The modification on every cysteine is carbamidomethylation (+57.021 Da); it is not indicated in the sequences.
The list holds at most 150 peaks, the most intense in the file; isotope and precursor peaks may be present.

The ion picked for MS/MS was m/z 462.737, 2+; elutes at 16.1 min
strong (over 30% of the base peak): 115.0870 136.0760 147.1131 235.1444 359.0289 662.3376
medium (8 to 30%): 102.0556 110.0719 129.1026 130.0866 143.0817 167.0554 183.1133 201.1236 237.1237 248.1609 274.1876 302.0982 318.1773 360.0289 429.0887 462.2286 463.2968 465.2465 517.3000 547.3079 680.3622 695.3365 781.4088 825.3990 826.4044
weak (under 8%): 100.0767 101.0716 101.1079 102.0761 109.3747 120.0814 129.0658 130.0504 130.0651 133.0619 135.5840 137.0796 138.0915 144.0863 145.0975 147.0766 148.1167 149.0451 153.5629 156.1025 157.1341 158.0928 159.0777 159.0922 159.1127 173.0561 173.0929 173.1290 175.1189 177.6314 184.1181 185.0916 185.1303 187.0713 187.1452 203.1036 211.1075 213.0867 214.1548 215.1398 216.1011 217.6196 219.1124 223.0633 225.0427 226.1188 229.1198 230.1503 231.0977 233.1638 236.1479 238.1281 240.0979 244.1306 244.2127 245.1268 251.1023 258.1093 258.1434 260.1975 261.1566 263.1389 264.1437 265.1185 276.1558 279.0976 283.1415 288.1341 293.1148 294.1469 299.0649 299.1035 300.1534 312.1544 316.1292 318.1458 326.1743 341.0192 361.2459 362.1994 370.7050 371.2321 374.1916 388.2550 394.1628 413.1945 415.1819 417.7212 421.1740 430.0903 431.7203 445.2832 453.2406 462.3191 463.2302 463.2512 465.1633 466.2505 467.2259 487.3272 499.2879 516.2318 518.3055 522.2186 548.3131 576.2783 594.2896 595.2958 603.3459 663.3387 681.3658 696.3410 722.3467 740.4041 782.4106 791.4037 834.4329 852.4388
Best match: VYDGEITK
ID confidence: very high
Mods: none
Calculated monoisotopic mass: 923.4600 Da
Bonds covered: 6 of 7
Fragment ions:
| m/z | ion |
|---|---|
| 147.11 | y1 |
| 248.16 | y2 |
| 361.25 | y3 |
| 547.31 | y5 |
| 662.34 | y6 |
| 825.40 | y7 |
| 263.14 | b2 |
| 129.10 | y1-H2O |
| 130.09 | y1-NH3 |
| 230.15 | y2-H2O |
| 245.13 | b2-H2O |
| 235.14 | a2 |
| 300.15 | internal GEI |
| 302.10 | internal DGE |
| 415.18 | internal DGEI |
| 465.16 | internal YDGE |
| 101.11 | Imm-K |
| 102.06 | Imm-E |
| 136.08 | Imm-Y |
| 137.08 | Imm-Y iso1 |
| 148.12 | y1 iso1 |
| 236.15 | a2 iso1 |
| 548.31 | y5 iso1 |
| 663.34 | y6 iso1 |
| 826.40 | y7 iso1 |

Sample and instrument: Cleavage enzyme: trypsin. Mass spectrometer Q Exactive HF, fragmentation HCD.